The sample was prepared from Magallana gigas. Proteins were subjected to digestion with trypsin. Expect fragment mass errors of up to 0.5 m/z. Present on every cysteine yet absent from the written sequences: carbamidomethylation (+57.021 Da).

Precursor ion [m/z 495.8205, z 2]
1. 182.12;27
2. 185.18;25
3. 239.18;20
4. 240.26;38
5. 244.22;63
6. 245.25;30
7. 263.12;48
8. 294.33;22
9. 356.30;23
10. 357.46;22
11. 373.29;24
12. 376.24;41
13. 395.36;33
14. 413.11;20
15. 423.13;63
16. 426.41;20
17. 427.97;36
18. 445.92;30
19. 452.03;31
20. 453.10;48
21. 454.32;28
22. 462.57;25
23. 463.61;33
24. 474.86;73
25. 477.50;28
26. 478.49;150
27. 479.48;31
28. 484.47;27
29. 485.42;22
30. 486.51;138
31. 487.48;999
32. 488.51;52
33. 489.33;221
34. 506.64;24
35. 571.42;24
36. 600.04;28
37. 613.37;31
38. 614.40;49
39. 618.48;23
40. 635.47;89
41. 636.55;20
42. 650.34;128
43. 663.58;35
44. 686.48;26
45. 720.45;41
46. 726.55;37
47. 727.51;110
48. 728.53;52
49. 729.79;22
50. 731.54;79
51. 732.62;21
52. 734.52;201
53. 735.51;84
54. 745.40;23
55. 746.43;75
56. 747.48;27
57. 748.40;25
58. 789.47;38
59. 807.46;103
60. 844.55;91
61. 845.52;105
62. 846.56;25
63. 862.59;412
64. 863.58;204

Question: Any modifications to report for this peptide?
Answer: No modifications to list.

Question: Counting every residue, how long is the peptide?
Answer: The peptide has 8 residues.

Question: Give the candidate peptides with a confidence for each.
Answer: KQVYVLLK
Conf.: 0.99

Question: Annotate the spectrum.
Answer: 239.18 = b2-H2O, 240.26 = b2-NH3, 373.29 = y3, 635.47 = y5, 636.55 = y5 isotope, 731.54 = b6, 732.62 = b6 isotope, 734.52 = y6, 735.51 = y6 isotope, 844.55 = b7, 845.52 = y7-NH3, 846.56 = y7-NH3 isotope, 862.59 = y7, 863.58 = y7 isotope

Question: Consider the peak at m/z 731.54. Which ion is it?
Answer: mz=731.54; ion=b6; description=the first 6 residues (KQVYVL), charge 1+